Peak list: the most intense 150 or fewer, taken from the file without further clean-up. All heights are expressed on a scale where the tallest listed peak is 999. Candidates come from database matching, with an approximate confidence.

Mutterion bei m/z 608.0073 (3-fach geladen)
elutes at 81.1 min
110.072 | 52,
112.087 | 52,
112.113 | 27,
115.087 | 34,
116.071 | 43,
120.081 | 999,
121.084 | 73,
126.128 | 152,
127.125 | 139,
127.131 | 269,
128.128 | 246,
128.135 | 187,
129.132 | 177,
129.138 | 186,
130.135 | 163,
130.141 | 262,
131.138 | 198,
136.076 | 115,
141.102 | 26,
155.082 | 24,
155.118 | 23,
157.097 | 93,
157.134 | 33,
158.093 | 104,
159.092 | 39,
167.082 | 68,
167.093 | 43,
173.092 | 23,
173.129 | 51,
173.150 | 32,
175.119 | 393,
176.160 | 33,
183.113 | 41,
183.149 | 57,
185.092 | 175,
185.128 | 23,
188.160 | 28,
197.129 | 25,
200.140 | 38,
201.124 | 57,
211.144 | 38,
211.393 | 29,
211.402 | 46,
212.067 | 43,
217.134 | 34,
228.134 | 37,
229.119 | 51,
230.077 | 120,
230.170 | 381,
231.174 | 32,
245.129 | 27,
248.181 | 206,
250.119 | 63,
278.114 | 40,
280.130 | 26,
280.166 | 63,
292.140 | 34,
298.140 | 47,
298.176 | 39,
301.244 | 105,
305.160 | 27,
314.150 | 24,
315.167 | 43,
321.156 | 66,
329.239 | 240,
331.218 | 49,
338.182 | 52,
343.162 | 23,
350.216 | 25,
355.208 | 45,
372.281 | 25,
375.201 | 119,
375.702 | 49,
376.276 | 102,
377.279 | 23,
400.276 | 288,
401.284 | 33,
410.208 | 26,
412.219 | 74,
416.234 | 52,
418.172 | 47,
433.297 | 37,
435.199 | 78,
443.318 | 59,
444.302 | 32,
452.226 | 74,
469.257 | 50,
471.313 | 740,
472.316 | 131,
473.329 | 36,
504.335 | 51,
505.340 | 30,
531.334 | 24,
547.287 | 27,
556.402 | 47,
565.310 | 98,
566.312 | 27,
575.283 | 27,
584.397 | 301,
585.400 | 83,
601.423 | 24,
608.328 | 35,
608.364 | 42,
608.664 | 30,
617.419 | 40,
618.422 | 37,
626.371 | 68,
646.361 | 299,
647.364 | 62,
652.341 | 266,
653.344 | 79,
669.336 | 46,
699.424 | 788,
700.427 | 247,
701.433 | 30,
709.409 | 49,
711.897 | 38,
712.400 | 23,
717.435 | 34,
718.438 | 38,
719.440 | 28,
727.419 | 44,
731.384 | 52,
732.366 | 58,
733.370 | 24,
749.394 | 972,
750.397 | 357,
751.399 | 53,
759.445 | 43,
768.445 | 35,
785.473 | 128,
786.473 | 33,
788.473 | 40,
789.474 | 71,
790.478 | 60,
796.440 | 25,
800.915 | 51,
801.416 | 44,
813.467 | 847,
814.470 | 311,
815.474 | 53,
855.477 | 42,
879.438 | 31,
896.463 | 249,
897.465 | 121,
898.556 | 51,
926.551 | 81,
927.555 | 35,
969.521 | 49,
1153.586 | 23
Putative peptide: [+229.1629]-VAAIDNIFPSINYR 99%
Mods: a TMT 6/10/11-plex tag on the N-terminus
Chemical formula: C81[13C]4H133N20[15N]O23
Calculated mass: 1820.9988 Da
Mass error: +0.7 ppm
Matched intensity: 80%
Measured neutral mass: 1821.000 Da
Order taken from the database: none
Assignments:
175.119,y1
338.182,y2
452.226,y3
565.310,y4
652.341,y5
749.394,y6
375.201,y6 2+
896.463,y7
329.239,b1
400.276,b2
471.313,b3
584.397,b4
699.424,b5
813.467,b6
926.551,b7
158.093,y1-NH3
321.156,y2-NH3
435.199,y3-NH3
731.384,y6-H2O
732.366,y6-NH3
879.438,y7-NH3
796.440,b6-NH3
301.244,a1
372.281,a2
443.318,a3
556.402,a4
785.473,a6
898.556,a7
157.097,internal PS-CO
157.134,internal AI-CO
167.082,internal PS-H2O
173.129,internal SI-CO
183.113,internal SI-H2O
185.092,internal PS
185.128,internal AI
200.140,internal NI-CO
201.124,internal SI
217.134,internal FP-CO
228.134,internal NI
229.119,internal ID
230.077,internal DN
245.129,internal FP
250.119,internal NY-CO
278.114,internal NY
280.166,internal PSI-H2O
298.176,internal PSI
315.167,internal SIN
343.162,internal IDN
412.219,internal PSIN
575.283,internal PSINY
112.087,immonium R-NH3
120.081,immonium F
136.076,immonium Y
230.170,whole tag
126.128,tag reporter
127.125,tag reporter
127.131,tag reporter
128.128,tag reporter
128.135,tag reporter
129.132,tag reporter
129.138,tag reporter
130.135,tag reporter
130.141,tag reporter
131.138,tag reporter
121.084,immonium F isotope
231.174,whole tag isotope
375.702,y6 2+ isotope
472.316,b3 isotope
566.312,y4 isotope
585.400,b4 isotope
653.344,y5 isotope
700.427,b5 isotope
701.433,b5 2nd isotope
733.370,y6-NH3 isotope
750.397,y6 isotope
751.399,y6 2nd isotope
786.473,a6 isotope
814.470,b6 isotope
815.474,b6 2nd isotope
897.465,y7 isotope
927.555,b7 isotope

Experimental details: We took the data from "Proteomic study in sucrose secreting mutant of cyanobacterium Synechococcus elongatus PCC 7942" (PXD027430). Organism(s): Synechococcus elongatus PCC 7942 = FACHB-805. Proteomic analysis of a Synechococcus elongatus PCC 7942 strain engineered for inducible sucrose secretion, to see how sucrose export changes the proteome. Samples were TMT-labelled and pooled, so the single run holds several conditions mixed together. Sample conditions: strain: PCC 7942. The proteins had been digested by trypsin. Measurements were performed with Q Exactive HF as the instrument.